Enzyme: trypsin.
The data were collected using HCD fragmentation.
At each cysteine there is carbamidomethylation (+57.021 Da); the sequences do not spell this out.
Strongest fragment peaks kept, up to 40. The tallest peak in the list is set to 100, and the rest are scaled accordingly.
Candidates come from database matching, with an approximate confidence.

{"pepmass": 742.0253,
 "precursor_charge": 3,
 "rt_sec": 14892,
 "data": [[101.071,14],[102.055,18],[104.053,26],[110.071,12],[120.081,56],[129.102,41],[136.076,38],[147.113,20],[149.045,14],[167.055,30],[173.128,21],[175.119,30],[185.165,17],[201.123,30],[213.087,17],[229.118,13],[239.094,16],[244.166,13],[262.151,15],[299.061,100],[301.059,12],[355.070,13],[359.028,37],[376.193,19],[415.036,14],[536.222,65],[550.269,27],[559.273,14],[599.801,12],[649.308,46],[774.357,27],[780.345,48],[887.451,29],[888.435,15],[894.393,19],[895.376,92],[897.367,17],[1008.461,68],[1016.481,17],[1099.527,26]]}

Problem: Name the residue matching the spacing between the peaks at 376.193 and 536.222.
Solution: That is a gap of 160.029, so it matches cysteine (C) with carbamidomethylation (residue mass 160.031).

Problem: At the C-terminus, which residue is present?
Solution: R, that is, arginine.

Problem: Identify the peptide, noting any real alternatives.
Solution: TSNKIDDIETVIN[+0.9840]MLCNSR, probability 99%

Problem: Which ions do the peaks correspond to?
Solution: {"Imm-E": 102.055, "Imm-M": 104.053, "internal TV-CO": 173.128, "y1": 175.119, "internal TV": 201.123, "internal ID": 229.118, "y2": 262.151, "y3": 376.193, "y4": 536.222, "b10-H2O²⁺": 550.269, "b10²⁺": 559.273, "b11-H2O²⁺": 599.801, "y5": 649.308, "b7": 774.357, "y6": 780.345, "b8": 887.451, "y7": 895.376, "y8": 1008.461, "b9": 1016.481, "b10-H2O": 1099.527}

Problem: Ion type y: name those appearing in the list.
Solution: y1, y2, y3, y4, y5, y6, y7 and y8.

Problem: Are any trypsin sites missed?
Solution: Yes; the enzyme missed 1, after K4.